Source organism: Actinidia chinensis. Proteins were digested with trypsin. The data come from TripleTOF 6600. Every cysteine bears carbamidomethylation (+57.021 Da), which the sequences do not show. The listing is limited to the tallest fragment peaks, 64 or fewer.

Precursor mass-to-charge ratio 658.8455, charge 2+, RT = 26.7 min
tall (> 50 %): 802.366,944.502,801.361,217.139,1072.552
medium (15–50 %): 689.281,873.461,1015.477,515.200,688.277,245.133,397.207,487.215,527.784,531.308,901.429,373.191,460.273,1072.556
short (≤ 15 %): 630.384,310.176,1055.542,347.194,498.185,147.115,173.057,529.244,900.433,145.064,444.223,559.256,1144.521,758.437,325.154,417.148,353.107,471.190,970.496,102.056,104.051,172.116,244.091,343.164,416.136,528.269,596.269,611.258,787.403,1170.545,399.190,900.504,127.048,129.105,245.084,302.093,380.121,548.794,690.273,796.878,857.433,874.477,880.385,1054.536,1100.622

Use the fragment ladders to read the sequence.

Precursor neutral mass is 1315.676 Da (m/z 658.8455, charge state 2+).

y ladder as read from the C-terminus, with water plus a proton (19.018) as the base:
y1 147.115: +128.097 = K
y3 347.194: +200.079 = a gap (could be A + E, in either order)
y4 460.273: +113.079 = L/I
y5 531.308: +71.035 = A
y6 630.384: +99.076 = V
y7 758.437: +128.053 = Q
y8 873.461: +115.024 = D
y9 944.502: +71.041 = A
y10 1072.556: +128.054 = Q
Going from the last y ion to the whole peptide (MH+): 244.13 = a gap (could be F + P, or L/I + M, in either order)

b ladder, read from the N-terminal end, beginning with a proton (1.007):
b2 245.133: +244.126 = a gap (could be F + P, or L/I + M, in either order)
b3 373.191: +128.058 = Q
b4 444.223: +71.032 = A
b5 559.256: +115.033 = D
b ion 857.433: +298.177 = a stretch of undetermined residues

Together the steps give (244.126 Da)QADQVAL(200.079 Da)K, with each open stretch written as its mass. L is written for L/I.

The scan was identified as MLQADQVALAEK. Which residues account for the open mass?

Gap 244.126 -> ML (244.125)
Gap 200.079 -> AE (200.080)
Total: 1315.681 Da calculated, 1315.676 Da from the precursor.

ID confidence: 99%
Annotated peaks:
y1	147.115
y3	347.194
y4	460.273
y5	531.308
y6	630.384
y7	758.437
y8	873.461
y9	944.502
y10	1072.556
b2	245.133
b3	373.191
b4	444.223
b5	559.256
b8	857.433
b9	970.496
y10-18	1054.536
y10-17	1055.542
y10-18^2	527.784
y10-17^2	528.269
a2	217.139
immonium E	102.056
immonium M	104.051
Likely interfering peptide: GDENVICMSYK (2+, m/z 658.29): b2 173.057, y2 310.176, y3 397.207, y5 688.277, y6 801.361, y7 900.433